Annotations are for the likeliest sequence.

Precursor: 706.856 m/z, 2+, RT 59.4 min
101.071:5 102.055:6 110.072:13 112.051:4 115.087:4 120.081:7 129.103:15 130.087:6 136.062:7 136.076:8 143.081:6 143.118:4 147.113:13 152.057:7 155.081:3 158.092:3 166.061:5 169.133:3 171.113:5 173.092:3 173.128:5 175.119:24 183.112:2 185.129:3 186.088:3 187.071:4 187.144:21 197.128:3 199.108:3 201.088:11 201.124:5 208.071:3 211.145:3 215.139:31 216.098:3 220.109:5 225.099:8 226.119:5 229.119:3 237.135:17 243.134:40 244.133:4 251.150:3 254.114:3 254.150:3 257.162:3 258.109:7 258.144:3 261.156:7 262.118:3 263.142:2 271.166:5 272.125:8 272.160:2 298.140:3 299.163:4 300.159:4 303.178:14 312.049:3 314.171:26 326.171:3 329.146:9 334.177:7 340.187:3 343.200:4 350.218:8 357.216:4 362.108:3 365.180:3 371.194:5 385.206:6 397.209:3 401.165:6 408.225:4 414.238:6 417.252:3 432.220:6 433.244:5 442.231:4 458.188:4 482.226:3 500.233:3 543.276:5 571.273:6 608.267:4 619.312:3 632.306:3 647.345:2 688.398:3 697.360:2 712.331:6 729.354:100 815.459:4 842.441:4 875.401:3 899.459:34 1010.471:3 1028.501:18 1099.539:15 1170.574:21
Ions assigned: 729.354 y6; 243.134 b2; 899.459 y8; 215.139 a2; 314.171 b3; 175.119 y1; 1170.574 y11; 1028.501 y9; 1099.539 y10; 303.178 y2; 201.088 internal EA; 329.146 internal AAEG; 272.125 internal EAA; 258.109 internal EQ; 432.220 y3; 401.165 internal EAAE; 385.206 b4; 143.081 internal AA; 571.273 b6; 712.331 y6-NH3; 102.055 immonium E; 171.113 internal GI; 371.194 internal AEGI; 101.071 immonium Q; 543.276 a6; 143.118 internal GI-CO; 842.441 y7; 115.087 internal AA-CO; 187.071 internal EG; 458.188 internal AEEQ; 357.216 a4; 158.092 y1-NH3; 397.209 internal EGIP; 632.306 y5; 173.092 internal EA-CO; 211.145 internal IP; 365.180 y6(2+); 298.140 internal PAE; 254.114 internal EAA-H2O
Leading candidate: IEAAEGIPAEEQR [99%]
Mods: none
Elemental formula: C59H97N17O23
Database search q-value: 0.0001

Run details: The study's record names Caenorhabditis elegans and Homo sapiens. The protease here was trypsin. Instrument = Q Exactive HF; fragmentation = HCD.